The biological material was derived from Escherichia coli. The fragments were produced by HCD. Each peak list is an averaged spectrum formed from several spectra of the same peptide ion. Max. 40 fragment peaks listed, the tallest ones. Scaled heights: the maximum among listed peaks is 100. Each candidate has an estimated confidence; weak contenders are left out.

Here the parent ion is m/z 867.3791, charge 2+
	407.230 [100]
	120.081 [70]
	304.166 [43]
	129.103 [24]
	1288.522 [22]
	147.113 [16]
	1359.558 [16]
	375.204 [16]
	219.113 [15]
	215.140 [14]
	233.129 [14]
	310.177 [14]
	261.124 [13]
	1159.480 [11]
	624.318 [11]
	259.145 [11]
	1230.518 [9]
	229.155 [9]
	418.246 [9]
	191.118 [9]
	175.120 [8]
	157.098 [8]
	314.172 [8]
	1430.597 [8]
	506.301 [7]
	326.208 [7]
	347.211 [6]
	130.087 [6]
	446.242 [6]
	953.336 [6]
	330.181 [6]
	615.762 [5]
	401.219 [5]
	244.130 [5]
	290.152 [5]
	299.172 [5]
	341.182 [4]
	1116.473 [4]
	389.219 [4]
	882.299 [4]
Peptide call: GVFAAGDC(gsh)TTVPYK
Confidence: high, 99%
Other candidates: none close
Modified residues: glutathionylation on C8 | Chemical formula: C74H112N18O26S2 | Organism: Escherichia coli | Residues whose order the peaks leave open: G1-V2, G6-D7, C8-T10
Peak identities:
mz,ion
120.081,imm F
129.103,a2
130.087,y1-NH3
147.113,y1
157.098,b2
191.118,internal FA-CO
219.113,internal FA
233.129,internal PY-CO
261.124,internal PY
290.152,internal FAA
304.166,b3
310.177,y2
347.211,a4
375.204,b4
389.219,y3-H2O
407.230,y3
418.246,a5
446.242,b5
506.301,y4
1116.473,y7
1288.522,y9
1359.558,y10
1430.597,y11